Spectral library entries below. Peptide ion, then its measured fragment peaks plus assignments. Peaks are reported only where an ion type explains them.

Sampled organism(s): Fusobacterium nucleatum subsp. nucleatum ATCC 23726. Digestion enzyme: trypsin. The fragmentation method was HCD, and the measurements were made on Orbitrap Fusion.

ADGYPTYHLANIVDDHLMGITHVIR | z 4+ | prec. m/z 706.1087
159.077[15] a2
175.119[18] y1
187.072[32] b2
244.093[34] b3
251.151[14] internal HL
301.130[11] internal YH
499.232[16] internal PTYH
625.380[24] y5
795.486[57] y7
902.483[22] y16++
926.526[100] y8
959.025[15] y17++
959.527[20] y17++ M+1
1027.553[12] y18++
1039.610[44] y9
1176.668[15] y10
1406.725[15] y12
Reliability: confident, 99%